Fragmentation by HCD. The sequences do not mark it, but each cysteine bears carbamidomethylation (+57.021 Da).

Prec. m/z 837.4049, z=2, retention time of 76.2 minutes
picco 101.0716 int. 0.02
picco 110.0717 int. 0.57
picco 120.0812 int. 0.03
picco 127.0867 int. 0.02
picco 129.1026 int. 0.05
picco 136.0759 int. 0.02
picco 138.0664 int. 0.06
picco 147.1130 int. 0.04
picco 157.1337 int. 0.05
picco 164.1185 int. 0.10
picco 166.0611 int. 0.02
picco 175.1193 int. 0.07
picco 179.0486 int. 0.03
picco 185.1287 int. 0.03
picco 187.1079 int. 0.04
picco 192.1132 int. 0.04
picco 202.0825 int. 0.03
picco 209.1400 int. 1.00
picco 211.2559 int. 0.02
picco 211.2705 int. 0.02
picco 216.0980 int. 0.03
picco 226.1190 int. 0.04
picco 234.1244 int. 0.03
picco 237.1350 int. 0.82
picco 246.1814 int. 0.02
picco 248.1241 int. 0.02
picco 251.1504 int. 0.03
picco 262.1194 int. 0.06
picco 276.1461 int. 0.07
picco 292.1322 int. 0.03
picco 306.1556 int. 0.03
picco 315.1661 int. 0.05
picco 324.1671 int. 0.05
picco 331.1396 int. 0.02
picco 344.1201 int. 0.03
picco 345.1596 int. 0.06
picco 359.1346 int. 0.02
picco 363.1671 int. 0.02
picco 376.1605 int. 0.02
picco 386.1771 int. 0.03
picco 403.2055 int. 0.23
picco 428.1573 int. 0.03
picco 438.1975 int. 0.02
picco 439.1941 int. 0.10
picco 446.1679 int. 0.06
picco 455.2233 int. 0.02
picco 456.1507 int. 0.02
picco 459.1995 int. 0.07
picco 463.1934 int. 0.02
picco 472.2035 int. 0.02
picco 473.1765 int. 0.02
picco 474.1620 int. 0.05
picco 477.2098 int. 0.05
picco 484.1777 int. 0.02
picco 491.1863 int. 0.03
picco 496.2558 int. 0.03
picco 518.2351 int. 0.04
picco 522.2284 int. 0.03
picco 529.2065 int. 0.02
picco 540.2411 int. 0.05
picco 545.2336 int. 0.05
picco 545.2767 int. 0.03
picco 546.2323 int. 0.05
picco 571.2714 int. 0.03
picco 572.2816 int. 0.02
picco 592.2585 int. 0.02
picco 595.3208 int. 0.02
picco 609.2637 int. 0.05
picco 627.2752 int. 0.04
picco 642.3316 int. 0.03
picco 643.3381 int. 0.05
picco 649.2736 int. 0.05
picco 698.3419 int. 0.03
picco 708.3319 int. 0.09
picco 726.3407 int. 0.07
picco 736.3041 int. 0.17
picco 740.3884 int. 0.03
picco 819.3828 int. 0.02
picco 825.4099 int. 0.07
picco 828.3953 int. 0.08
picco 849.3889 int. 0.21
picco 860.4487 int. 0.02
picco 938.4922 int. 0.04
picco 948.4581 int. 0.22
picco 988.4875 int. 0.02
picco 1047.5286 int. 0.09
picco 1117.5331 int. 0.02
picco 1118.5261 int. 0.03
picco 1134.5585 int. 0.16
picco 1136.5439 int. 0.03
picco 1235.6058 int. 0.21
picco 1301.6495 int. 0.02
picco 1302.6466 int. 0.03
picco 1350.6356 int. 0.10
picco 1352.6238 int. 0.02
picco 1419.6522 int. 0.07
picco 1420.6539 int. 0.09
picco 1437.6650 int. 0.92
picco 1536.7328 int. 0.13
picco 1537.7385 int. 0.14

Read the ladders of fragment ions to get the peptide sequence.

With m/z 837.4049 and charge 2+, the precursor has a neutral mass of 1672.795 Da.

y series, C-terminal residue first, counted from water plus a proton (19.018):
y1 175.1193: +156.1015 = R
y3 403.2055: +228.0862 = a gap, perhaps M + P, or N + N
y4 518.2351: +115.0296 = D
y5 649.2736: +131.0385 = M
y6 736.3041: +87.0305 = S
y7 849.3889: +113.0848 = L/I
y8 948.4581: +99.0692 = V
y9 1047.5286: +99.0705 = V
y10 1134.5585: +87.0299 = S
y11 1235.6058: +101.0473 = T
y12 1350.6356: +115.0298 = D
y13 1437.6650: +87.0294 = S
y14 1536.7328: +99.0678 = V
Subtract the last y ion from the whole peptide (MH+): 137.07 = H

The b ladder begins at 1.007 (a proton) and is read from the N-terminus:
b2 237.1350: +236.1277 = a gap, perhaps H + V
b3 324.1671: +87.0321 = S
b4 439.1941: +115.0270 = D
b5 540.2411: +101.0470 = T
b6 627.2752: +87.0341 = S
b7 726.3407: +99.0655 = V
b8 825.4099: +99.0692 = V
b9 938.4922: +113.0823 = L/I

The steps fix HVSDTSVVLSMD<gap 228.0862>R, where a mass stands for residues that they leave open. I and L are not distinguished.

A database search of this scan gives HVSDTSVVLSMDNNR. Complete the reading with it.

228.0862: NN, 228.086 by calculation
The peptide's calculated mass is 1672.784 Da.

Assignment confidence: almost certain
Annotated peaks: 110.0717: imm. H | 175.1193: y1 | 187.1079: int(VS) | 209.1400: a2 | 237.1350: b2 | 306.1556: b3-H2O | 324.1671: b3 | 344.1201: int(DNN) | 386.1771: y3-NH3 | 403.2055: y3 | 439.1941: b4 | 518.2351: y4 | 522.2284: b5-H2O | 540.2411: b5 | 609.2637: b6-H2O | 627.2752: b6 | 649.2736: y5 | 708.3319: b7-H2O | 726.3407: b7 | 736.3041: y6 | 825.4099: b8 | 828.3953: precursor-H2O^2 | 849.3889: y7 | 938.4922: b9 | 948.4581: y8 | 1047.5286: y9 | 1117.5331: y10-NH3 | 1134.5585: y10 | 1235.6058: y11 | 1350.6356: y12 | 1419.6522: y13-H2O | 1420.6539: y13-H2O M+1 | 1437.6650: y13 | 1536.7328: y14 | 1537.7385: y14 M+1